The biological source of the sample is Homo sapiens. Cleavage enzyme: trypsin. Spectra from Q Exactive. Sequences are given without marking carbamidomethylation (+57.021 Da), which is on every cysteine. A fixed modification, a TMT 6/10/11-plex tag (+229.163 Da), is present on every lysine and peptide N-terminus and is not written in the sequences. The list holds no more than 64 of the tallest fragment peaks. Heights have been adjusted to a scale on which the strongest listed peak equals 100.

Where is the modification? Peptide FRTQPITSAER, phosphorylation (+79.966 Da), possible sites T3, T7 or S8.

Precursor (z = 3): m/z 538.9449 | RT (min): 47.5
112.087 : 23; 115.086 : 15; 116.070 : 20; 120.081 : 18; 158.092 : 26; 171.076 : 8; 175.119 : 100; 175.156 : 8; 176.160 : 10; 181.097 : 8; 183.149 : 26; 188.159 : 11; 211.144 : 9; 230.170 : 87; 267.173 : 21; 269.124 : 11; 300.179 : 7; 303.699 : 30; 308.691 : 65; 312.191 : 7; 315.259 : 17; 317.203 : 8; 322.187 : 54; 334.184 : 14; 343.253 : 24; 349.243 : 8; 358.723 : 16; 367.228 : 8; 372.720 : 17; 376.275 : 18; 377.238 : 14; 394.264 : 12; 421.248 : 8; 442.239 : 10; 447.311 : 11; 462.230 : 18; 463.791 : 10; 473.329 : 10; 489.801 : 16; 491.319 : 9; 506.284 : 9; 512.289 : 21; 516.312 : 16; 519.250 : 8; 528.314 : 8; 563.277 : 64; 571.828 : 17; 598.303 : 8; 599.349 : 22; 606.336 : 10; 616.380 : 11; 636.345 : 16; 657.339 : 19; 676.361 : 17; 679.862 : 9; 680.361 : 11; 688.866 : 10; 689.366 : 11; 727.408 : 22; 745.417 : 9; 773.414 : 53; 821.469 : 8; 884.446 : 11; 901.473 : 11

The site is T3: FRT[Phospho]QPITSAER. With the modification on T3 there is a fit to y5 at 563.277, y6 at 676.361 and y7 at 773.414; with it on T7 there is not. There is a fit between y4 at 462.230, y5 at 563.277 and y7 at 773.414 and T3, and none between y4 at 462.230, y5 at 563.277 and y7 at 773.414 and S8.

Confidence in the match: 99%
What each peak is: 112.087 [imm R-NH3], 120.081 [imm F], 158.092 [y1-NH3], 175.119 [y1], 183.149 [int(PI-CO)], 211.144 [int(PI)], 230.170 [cleaved tag], 267.173 [b2²⁺], 308.691 [b3-H3PO4²⁺], 312.191 [int(PIT)], 349.243 [a1], 372.720 [b4-H3PO4²⁺], 377.238 [b1], 421.248 [b5-H3PO4²⁺], 442.239 [y8-H2O²⁺], 462.230 [y4], 506.284 [precursor-H3PO4³⁺], 516.312 [b2-NH3], 528.314 [b7-H3PO4²⁺], 563.277 [y5], 571.828 [b8-H3PO4²⁺], 616.380 [b3-H3PO4], 676.361 [y6], 773.414 [y7], 884.446 [y8-NH3], 901.473 [y8]